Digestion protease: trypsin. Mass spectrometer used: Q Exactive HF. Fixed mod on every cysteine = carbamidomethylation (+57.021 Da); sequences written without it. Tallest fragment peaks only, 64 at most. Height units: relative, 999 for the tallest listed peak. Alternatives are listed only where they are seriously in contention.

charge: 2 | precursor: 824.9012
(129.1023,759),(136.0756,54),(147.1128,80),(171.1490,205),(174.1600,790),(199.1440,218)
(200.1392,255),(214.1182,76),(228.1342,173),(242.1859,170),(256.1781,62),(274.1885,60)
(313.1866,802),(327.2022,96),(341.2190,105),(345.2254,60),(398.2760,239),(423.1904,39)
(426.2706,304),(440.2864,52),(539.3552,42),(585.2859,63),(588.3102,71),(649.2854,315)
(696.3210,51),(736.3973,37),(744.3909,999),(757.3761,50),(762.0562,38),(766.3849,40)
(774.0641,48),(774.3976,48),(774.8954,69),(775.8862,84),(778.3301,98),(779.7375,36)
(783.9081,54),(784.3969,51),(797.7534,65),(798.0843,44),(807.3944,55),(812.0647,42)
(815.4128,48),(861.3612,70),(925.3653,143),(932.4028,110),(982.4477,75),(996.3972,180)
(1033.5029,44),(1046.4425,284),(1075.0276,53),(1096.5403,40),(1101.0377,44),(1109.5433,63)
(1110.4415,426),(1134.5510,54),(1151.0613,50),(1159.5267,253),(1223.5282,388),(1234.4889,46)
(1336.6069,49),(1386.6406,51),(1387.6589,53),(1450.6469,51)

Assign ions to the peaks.
* 313.19 = b(3)
* 129.10 = y(1)-H2O
* 1110.44 = y(9)
* 1223.53 = y(10)
* 649.29 = y(5)
* 426.27 = b(4)
* 1046.44 = y(9)-CH4SO
* 1159.53 = y(10)-CH4SO
* 398.28 = a(4)
* 199.14 = b(2)
* 171.15 = a(2)
* 996.40 = y(8)
* 925.37 = y(7)
* 932.40 = y(8)-CH4SO
* 341.22 = NII internal
* 778.33 = y(6)
* 327.20 = VNI internal
* 147.11 = y(1)
* 861.36 = y(7)-CH4SO
* 585.29 = y(5)-CH4SO
* 440.29 = VNII internal
* 1450.65 = y(12)
* 1336.61 = y(11)
* 539.36 = b(5)
* 423.19 = y(3)

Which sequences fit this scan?
VVNIINAM[+15.9949]EPEM[+15.9949]EK (confident, 99%)

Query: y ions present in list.
y1, y3, y5, y6, y7, y8, y9, y10, y11 and y12.